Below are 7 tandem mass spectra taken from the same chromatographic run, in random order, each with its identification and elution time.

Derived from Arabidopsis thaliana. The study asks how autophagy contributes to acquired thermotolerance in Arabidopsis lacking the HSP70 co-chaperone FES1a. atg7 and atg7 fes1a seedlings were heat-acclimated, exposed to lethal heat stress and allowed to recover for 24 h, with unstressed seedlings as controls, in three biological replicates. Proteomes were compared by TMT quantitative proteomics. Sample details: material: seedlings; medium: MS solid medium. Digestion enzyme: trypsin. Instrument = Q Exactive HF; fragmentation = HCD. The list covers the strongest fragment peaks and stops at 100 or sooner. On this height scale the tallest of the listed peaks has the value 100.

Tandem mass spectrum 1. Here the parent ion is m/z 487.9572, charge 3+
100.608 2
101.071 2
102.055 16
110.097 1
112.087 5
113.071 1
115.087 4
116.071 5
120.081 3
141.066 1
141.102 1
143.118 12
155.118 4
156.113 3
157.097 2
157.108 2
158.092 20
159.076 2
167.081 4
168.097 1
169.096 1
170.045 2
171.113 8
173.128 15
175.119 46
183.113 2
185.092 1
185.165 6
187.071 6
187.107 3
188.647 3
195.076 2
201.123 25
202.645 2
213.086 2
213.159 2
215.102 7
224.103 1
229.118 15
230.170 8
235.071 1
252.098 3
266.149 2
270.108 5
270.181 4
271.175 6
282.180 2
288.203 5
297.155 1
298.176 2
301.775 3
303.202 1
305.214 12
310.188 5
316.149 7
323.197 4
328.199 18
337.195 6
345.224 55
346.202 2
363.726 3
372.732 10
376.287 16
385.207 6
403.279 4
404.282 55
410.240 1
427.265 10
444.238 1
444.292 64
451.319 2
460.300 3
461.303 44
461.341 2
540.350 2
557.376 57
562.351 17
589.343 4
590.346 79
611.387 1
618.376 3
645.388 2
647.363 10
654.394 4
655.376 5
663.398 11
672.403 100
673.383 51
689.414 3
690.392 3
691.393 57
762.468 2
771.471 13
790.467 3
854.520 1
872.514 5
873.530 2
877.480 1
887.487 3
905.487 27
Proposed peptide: [TMTpro]-VGETVDLVGLR
Est. probability: 99%
Assigned peaks:
* 672.40 = y6
* 590.35 = b3
* 444.29 = y4
* 557.38 = y5
* 691.39 = b4
* 345.22 = y3
* 404.28 = b1
* 673.38 = b4-18
* 175.12 = y1
* 461.30 = b2
* 905.49 = b6
* 201.12 = TV internal
* 158.09 = y1-17
* 328.20 = y3-17
* 562.35 = a3
* 102.06 = Imm-E
* 376.29 = a1
* 173.13 = TV-28 internal
* 229.12 = DL internal
* 771.47 = y7
* 143.12 = GL-28 internal
* 305.21 = cleaved tag
* 663.40 = a4
* 427.27 = y4-17
* 171.11 = GL internal
* 215.10 = VD internal
* 316.15 = TVD internal
* 271.18 = y2-17
* 187.07 = GE internal
* 185.17 = LV-28 internal
* 385.21 = DLVG internal
* 655.38 = y6-17
* 872.51 = y8
* 288.20 = y2
* 112.09 = Imm-R-17
* 270.18 = LVG internal
* 654.39 = y6-18
* 187.11 = VD-28 internal
* 790.47 = b5
* 183.11 = TV-18 internal
* 157.10 = VG internal
* 157.11 = y1-18
* 213.16 = LV internal
* 540.35 = y5-17
* 159.08 = GE-28 internal
* 762.47 = a5
Elution time: 70.3 minutes

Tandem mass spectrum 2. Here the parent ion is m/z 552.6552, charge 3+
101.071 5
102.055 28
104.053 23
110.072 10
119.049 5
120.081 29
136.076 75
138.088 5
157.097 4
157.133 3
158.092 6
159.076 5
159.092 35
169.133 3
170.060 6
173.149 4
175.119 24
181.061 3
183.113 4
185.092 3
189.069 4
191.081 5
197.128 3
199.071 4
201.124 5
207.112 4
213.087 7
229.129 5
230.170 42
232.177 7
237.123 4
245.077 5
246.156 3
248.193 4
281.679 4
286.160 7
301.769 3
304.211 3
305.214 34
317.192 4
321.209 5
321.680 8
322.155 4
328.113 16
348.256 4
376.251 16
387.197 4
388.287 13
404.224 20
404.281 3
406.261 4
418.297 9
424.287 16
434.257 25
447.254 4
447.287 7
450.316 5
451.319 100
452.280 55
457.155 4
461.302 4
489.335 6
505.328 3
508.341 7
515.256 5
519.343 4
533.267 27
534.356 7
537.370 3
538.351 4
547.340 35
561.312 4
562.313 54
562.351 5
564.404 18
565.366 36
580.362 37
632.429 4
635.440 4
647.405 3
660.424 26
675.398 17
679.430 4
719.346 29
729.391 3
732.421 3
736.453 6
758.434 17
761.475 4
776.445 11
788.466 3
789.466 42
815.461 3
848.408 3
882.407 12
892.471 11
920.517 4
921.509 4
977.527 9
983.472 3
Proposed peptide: [TMTpro]-ELLEMGVEK[TMTpro]
Est. probability: 99%
Assigned peaks:
* 451.32 = y1
* 789.47 = b4
* 580.36 = y2
* 547.34 = b2
* 305.21 = cleaved tag
* 102.06 = Imm-E
* 660.42 = b3
* 434.26 = b1
* 104.05 = Imm-M
* 977.53 = b6
* 736.45 = y4
* 562.35 = y2-18
* 406.26 = a1
* 761.48 = a4
* 632.43 = a3
* 679.43 = y3
* 281.68 = y2-18(2+)
* 519.34 = a2
Another precursor seems to contribute: [TMTpro]-AADLTYWESAAR [z=3] - y1 175.12, y2 246.16, y3 317.19, y4 404.22, b2 447.29, y5 533.27, b3 562.31, b4 675.40, y6 719.35, b5 776.45, y7 882.41
Elution time: 72.5 minutes

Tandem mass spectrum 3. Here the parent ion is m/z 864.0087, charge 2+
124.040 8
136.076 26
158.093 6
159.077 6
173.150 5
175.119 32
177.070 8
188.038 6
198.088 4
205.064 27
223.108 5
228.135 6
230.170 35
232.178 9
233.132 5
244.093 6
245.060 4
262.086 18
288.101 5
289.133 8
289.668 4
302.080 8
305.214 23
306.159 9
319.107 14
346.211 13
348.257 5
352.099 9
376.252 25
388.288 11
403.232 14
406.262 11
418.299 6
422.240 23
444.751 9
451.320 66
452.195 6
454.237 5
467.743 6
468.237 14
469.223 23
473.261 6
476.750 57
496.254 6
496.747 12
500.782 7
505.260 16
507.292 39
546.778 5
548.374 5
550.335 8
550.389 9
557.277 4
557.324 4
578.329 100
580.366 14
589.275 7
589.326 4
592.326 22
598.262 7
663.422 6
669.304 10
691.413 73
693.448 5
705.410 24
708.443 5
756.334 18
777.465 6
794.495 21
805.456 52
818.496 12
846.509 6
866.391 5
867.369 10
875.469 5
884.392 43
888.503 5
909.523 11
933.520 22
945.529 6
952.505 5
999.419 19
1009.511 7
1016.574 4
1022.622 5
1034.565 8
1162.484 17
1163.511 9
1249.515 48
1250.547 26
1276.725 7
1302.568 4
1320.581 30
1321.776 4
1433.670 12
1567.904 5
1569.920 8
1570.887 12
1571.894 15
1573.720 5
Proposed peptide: [TMTpro]-TGELIDTIEK[TMTpro]
Est. probability: 99%
Assigned peaks:
* 451.32 = y1
* 705.41 = b4
* 305.21 = cleaved tag
* 933.52 = b6
* 592.33 = b3
* 794.50 = y4
* 580.37 = y2
* 818.50 = b5
* 909.52 = y5
* 406.26 = b1
* 1034.57 = b7
* 777.47 = y4-17
* 693.45 = y3
Elution time: 68.7 minutes

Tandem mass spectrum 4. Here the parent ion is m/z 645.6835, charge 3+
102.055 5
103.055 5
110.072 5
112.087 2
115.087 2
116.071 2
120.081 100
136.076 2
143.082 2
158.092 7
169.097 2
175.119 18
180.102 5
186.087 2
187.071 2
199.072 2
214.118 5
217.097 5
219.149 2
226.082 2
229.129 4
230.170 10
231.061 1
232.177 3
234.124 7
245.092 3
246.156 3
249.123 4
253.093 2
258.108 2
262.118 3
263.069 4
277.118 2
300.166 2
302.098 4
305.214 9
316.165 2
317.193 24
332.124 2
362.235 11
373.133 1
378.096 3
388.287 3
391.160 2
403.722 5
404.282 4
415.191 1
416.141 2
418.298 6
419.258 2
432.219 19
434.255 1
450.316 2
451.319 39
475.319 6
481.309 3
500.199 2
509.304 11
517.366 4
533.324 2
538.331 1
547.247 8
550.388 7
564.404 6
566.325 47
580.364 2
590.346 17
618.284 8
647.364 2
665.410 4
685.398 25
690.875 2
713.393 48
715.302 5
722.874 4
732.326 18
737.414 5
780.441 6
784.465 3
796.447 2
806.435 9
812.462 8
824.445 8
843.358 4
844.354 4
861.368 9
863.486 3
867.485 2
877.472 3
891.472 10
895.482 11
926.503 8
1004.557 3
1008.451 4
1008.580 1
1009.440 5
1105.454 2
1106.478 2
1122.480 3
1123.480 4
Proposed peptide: [TMTpro]-GLDFSALM[Oxidation]DDVK[TMTpro]
Est. probability: 99%
Assigned peaks:
* 120.08 = Imm-F
* 451.32 = y1
* 590.35 = b3
* 895.48 = b6
* 362.24 = b1
* 806.44 = b5-18
* 305.21 = cleaved tag
* 824.45 = b5
* 550.39 = y2
* 780.44 = y4
* 475.32 = b2
* 737.41 = b4
* 665.41 = y3
* 877.47 = b6-18
* 378.10 = M[Oxidation]DD internal
* 867.49 = a6
* 796.45 = a5
Another precursor seems to contribute: [TMTpro]-GFGFVNFENADDAAR [z=3] - y1 175.12, y2 246.16, y3 317.19, y4 432.22, b2 509.30, y5 547.25, b3 566.33, y6 618.28, b4 713.39, y7 732.33, b5 812.46, y8 861.37, b6 926.50, y10 1122.48
Elution time: 75.5 minutes

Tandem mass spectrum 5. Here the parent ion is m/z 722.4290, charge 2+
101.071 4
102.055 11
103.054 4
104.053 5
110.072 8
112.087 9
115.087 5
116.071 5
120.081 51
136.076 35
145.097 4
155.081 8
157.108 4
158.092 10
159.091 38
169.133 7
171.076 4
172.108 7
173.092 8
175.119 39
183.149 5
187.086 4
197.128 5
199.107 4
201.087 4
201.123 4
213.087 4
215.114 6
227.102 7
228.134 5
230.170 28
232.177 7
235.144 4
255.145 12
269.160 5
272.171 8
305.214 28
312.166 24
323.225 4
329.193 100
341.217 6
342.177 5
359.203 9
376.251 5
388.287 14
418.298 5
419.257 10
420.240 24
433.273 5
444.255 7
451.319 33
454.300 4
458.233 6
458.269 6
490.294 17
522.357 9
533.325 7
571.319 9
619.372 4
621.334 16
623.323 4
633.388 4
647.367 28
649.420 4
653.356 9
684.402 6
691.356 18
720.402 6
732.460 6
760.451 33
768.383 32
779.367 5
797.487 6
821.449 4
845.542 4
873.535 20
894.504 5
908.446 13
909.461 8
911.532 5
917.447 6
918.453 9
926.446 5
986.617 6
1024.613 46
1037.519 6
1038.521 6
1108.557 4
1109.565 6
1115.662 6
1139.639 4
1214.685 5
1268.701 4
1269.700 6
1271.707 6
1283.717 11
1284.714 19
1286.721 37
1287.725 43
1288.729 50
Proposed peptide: [TMTpro]-DLNLIIEPGR
Est. probability: 99%
Assigned peaks:
* 329.19 = y3
* 1024.61 = y9
* 175.12 = y1
* 760.45 = b4
* 305.21 = cleaved tag
* 647.37 = b3
* 420.24 = b1
* 312.17 = y3-17
* 873.54 = b5
* 102.06 = Imm-E
* 158.09 = y1-17
* 571.32 = y5
* 112.09 = Imm-R-17
* 533.33 = b2
* 458.23 = y4
* 215.11 = y2-17
* 732.46 = a4
* 1115.66 = b7
* 341.22 = LNL internal
* 986.62 = b6
* 797.49 = y7
* 684.40 = y6
* 911.53 = y8
* 894.50 = y8-17
* 619.37 = a3
* 845.54 = a5
* 454.30 = LNLI internal
* 157.11 = y1-18
Elution time: 72.3 minutes

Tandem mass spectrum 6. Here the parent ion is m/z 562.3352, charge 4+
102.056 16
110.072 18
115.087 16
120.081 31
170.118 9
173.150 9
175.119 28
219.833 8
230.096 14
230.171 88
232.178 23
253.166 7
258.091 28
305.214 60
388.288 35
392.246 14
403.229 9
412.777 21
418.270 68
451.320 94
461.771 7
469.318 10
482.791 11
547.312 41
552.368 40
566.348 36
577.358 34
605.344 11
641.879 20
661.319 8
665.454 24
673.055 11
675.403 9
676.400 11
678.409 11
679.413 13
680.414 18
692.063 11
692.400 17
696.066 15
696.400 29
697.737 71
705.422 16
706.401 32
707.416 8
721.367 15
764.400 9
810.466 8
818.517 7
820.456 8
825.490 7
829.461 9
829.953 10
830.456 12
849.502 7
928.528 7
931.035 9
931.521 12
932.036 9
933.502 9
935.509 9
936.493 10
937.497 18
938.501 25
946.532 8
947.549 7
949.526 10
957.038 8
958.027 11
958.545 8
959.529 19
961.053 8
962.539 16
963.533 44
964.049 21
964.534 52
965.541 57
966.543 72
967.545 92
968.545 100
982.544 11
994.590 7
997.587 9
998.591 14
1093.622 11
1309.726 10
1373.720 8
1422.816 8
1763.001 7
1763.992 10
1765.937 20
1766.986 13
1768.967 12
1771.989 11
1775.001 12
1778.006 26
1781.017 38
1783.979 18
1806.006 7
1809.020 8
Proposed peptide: [TMTpro]-SK[TMTpro]ITDEELRDK[TMTpro]
Est. probability: 99%
Assigned peaks:
* 451.32 = y1
* 418.27 = y4(2+)
* 305.21 = cleaved tag
* 547.31 = y6(2+)
* 566.35 = y2
* 577.36 = b5(2+)
* 706.40 = b7(2+)
* 1778.01 = b10-18
* 412.78 = b2(2+)
* 641.88 = b6(2+)
* 705.42 = y3-17
* 102.06 = Imm-E
* 392.25 = b1
* 1093.62 = y6
* 482.79 = y5(2+)
* 469.32 = b3(2+)
* 947.55 = y5-17
Elution time: 41.2 minutes

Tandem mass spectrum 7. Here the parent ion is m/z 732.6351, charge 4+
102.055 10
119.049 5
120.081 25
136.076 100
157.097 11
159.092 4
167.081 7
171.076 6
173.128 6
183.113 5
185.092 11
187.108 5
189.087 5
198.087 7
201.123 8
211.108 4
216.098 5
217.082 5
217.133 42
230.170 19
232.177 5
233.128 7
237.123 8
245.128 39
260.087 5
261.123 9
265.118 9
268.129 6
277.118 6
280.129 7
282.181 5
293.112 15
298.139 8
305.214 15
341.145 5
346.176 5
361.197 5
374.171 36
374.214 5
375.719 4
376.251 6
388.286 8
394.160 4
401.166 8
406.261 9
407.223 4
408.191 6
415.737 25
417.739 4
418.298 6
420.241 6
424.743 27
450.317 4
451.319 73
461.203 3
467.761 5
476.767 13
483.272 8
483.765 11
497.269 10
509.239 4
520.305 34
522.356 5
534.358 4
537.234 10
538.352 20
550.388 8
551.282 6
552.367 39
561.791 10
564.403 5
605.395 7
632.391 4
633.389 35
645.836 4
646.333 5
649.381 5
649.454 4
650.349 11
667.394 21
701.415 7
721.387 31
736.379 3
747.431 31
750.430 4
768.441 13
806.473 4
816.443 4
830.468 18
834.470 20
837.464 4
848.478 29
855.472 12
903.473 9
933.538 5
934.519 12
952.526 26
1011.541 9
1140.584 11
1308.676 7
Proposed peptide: [TMTpro]-TNLNTYEVSIYPFEPSTDTK[TMTpro]
Est. probability: 99%
Assigned peaks:
* 136.08 = Imm-Y
* 451.32 = y1
* 217.13 = PF-28 internal
* 245.13 = PF internal
* 552.37 = y2
* 374.17 = PFE internal
* 633.39 = b3
* 520.31 = b2
* 747.43 = b4
* 848.48 = b5
* 952.53 = y6
* 120.08 = Imm-F
* 667.39 = y3
* 830.47 = b5-18
* 293.11 = YE internal
* 305.21 = cleaved tag
* 768.44 = y4
* 476.77 = y6(2+)
* 934.52 = y6-18
* 855.47 = y5
* 157.10 = PS-28 internal
* 185.09 = PS internal
* 1140.58 = b7
* 102.06 = Imm-E
* 537.23 = YPFE internal
* 265.12 = TY internal
* 406.26 = b1
* 1011.54 = b6
* 261.12 = YP internal
* 201.12 = SI internal
* 237.12 = TY-28 internal
* 401.17 = PSTD internal
* 233.13 = YP-28 internal
* 1308.68 = b9-18
* 605.40 = a3
* 198.09 = NT-18 internal
* 167.08 = PS-18 internal
* 173.13 = SI-28 internal
* 277.12 = FE internal
* 171.08 = ST-18 internal
* 408.19 = YPF internal
* 183.11 = SI-18 internal
* 217.08 = TD internal
* 187.11 = VS internal
* 216.10 = NT internal
* 467.76 = y6-18(2+)
* 189.09 = ST internal
* 649.38 = y3-18
* 750.43 = y4-18
* 534.36 = y2-18
* 394.16 = TYE internal
* 375.72 = y4-18(2+)
* 837.46 = y5-18
* 461.20 = FEPS internal
Another precursor seems to contribute: [TMTpro]-DMVALVSDGVSDYSK[TMTpro] [z=3] - y2 538.35, b2 551.28, b3 650.35, y3 701.42, b4 721.39, y4 816.44, b5 834.47, y5 903.47, b6 933.54
Elution time: 76.0 minutes